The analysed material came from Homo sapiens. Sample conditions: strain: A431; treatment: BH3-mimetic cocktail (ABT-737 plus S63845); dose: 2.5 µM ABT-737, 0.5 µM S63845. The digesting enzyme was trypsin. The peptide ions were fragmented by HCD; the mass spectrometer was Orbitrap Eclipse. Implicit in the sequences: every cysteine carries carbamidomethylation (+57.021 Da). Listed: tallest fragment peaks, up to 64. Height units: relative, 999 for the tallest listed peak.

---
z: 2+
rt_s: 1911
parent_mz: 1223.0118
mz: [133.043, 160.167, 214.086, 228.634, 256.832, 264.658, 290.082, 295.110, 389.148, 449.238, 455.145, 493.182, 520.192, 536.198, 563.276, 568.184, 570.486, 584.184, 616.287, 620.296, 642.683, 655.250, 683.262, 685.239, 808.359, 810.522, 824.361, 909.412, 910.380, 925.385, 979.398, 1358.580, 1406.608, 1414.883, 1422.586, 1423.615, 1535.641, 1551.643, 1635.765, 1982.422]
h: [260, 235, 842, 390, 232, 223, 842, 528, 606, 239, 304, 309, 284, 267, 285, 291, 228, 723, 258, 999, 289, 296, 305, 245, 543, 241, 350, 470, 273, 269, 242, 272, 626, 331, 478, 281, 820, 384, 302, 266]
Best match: FM[+15.9949]CEVQVEGYNYTGMGNSTNK [0.99]
Modifications: oxidation on M2 | Formula: C102H153N27O37S3 | Explained intensity: 45% | Cleavages seen: 11 of 20 | From protein: ATP-dependent RNA helicase A (DHX9, Q08211)
Fragment assignments: 133.04 [Imm-C(cam)], 295.11 [b2], 389.15 [internal CEV], 449.24 [y4], 455.15 [b3], 563.28 [y5], 584.18 [b4], 620.30 [y6], 683.26 [b5], 808.36 [y8], 909.41 [y9], 910.38 [b7], 1406.61 [y13], 1535.64 [y14]